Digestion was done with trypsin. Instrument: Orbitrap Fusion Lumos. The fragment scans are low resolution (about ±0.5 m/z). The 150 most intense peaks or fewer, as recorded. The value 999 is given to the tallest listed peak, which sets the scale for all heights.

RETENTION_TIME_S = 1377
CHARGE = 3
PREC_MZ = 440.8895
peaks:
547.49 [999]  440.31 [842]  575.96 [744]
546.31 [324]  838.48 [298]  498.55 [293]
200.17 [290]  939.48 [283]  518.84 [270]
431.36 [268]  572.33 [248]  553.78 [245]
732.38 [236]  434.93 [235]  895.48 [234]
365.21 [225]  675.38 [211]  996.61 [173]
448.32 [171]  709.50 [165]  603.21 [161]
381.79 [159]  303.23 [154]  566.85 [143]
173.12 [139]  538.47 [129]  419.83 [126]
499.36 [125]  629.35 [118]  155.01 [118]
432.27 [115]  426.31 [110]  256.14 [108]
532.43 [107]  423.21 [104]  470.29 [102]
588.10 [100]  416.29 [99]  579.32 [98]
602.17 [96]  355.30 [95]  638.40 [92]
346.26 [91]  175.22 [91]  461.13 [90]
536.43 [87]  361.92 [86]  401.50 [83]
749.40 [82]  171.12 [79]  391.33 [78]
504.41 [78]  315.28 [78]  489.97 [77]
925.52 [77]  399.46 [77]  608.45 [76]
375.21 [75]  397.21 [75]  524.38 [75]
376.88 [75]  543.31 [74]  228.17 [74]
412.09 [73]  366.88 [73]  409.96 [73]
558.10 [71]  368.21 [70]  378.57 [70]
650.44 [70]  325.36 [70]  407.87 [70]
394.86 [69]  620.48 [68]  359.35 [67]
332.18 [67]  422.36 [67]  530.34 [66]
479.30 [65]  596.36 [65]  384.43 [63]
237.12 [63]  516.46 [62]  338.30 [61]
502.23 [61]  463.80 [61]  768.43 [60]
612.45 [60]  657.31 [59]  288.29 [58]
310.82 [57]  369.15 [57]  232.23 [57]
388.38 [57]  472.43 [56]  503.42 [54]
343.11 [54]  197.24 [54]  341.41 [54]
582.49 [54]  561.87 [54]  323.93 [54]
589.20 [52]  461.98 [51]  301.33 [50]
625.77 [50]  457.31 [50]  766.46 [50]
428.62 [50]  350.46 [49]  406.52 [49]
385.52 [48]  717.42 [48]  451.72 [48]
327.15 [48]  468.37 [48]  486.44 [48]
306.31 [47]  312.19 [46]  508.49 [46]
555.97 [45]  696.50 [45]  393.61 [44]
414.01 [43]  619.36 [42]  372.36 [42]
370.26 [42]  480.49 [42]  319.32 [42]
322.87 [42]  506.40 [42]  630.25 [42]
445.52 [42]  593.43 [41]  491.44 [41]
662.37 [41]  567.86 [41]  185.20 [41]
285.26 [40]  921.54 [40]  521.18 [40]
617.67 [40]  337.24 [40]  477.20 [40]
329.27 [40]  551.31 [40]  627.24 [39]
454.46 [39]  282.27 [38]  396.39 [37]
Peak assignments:
* 175.22 = y1
* 232.23 = y2
* 303.23 = y3
* 431.36 = y4
* 546.31 = y5
* 732.38 = y6
* 895.48 = y7
* 448.32 = y7++
* 996.61 = y8
* 547.49 = y9++
* 575.96 = y10++
* 171.12 = b2
* 228.17 = b3
* 426.31 = b5
* 538.47 = y9-H2O++
* 536.43 = b10-H2O++
* 200.17 = a3
* 434.93 = precursor-H2O+++
Assignment: GIGPTYE[Carbamidomethyl]DKAGR [0.35]; or GIGPTYED[Carbamidomethyl]KAGR [0.25]; or [Carbamidomethyl]-GIGPTYEDKAGR [0.10]
These differ only in where the modification sits.
Observed mass: 1319.647 Da